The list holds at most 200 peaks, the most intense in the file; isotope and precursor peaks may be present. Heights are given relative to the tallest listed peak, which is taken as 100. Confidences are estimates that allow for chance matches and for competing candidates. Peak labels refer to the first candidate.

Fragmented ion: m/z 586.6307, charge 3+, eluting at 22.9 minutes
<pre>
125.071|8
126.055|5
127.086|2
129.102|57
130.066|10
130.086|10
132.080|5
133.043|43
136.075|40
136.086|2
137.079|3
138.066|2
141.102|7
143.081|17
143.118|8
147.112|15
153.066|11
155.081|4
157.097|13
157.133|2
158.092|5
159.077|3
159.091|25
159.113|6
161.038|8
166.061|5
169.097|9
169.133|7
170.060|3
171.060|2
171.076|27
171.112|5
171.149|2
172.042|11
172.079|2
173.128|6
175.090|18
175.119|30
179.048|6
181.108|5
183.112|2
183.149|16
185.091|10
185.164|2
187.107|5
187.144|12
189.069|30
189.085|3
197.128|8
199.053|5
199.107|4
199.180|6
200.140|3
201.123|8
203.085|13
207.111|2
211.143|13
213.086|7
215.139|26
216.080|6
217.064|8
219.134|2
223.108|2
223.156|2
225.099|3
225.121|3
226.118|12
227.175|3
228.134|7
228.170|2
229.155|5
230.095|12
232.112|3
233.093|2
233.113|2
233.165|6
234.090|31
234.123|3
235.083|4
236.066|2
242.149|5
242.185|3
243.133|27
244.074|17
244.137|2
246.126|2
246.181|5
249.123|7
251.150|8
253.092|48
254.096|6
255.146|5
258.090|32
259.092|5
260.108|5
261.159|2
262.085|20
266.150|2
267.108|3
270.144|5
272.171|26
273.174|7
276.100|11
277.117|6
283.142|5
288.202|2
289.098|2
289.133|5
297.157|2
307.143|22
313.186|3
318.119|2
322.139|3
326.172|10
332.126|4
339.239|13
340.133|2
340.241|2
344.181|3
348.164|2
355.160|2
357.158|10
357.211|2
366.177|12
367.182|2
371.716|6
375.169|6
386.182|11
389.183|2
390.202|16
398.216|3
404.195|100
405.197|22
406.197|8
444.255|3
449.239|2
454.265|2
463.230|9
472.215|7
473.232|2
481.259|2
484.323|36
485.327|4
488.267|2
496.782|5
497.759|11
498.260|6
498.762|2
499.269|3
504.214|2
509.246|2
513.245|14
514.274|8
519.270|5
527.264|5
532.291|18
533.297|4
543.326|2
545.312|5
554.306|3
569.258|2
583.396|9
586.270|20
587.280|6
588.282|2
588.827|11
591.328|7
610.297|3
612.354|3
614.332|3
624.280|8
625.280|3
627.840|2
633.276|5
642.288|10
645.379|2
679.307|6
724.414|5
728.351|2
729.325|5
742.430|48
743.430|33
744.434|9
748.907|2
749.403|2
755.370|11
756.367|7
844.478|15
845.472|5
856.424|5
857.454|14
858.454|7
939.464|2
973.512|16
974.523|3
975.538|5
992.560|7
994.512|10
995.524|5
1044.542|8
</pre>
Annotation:
y(1) +K: 147.112
y(2) +C(cam): 307.143
y(3) +P: 404.195
y(4) +K: 532.291
y(5) +I: 645.379
y(6) +P: 742.430
y(6)(2+): 371.716
y(7) +D: 857.454
y(8) +H: 994.512
y(8)(2+): 497.759
y(9)(2+) +L: 554.306
y(10)(2+) +F: 627.840
b(2) +C(cam)T: 262.085
b(3) +L: 375.169
b(4) +E: 504.214
y(1)-H2O: 129.102
y(1)-NH3: 130.086
y(2)-H2O: 289.133
y(3)-H2O: 386.182
b(2)-H2O: 244.074
b(3)-H2O: 357.158
a(1): 133.043
a(2): 234.090
int DPI: 326.172
int PIK: 339.239
int TLE: 344.181
int LHD: 366.177
int LEF: 390.202
int FLH: 398.216
int DPIK: 454.265
int LHDP: 463.230
int IKPC(cam): 499.269
int FLHD: 513.245
int EFLH: 527.264
int PIK M+1: 340.241
int LHD M+1: 367.182
y(3) M+1: 405.197
y(3) M+2: 406.197
y(8)(2+) M+1: 498.260
y(8)(2+) M+2: 498.762
y(4) M+1: 533.297
y(6) M+1: 743.430
y(6) M+2: 744.434
y(7) M+1: 858.454
y(8) M+1: 995.524
Proposed peptide: C(cam)TLEFLHDPIKPC(cam)K
Probability: 99%
Other possibilities: none
Modifications: carbamidomethylation on C1 and carbamidomethylation on C13; Precursor mass error: +3.5 ppm; Backbone bonds with an ion: 12 of 13; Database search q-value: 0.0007; From protein: Secreted frizzled-related protein 4 (SFRP4, Q6FHJ7); Protein positions: 85-98; Taxon: Homo sapiens; Observed mass: 1756.870 Da; Cleavage: one end was not made by the enzyme; Stretches of unproven order: C1-T2

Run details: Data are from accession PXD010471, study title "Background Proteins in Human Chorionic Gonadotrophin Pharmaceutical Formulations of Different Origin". This sample is of Homo sapiens origin. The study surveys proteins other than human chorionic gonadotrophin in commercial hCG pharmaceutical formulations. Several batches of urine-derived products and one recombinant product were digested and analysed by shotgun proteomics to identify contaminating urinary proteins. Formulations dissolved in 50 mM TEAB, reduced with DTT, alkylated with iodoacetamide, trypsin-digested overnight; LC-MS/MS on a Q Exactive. Enzymatic digestion was performed using trypsin. Instrument used: Q Exactive. Fragmentation used: HCD.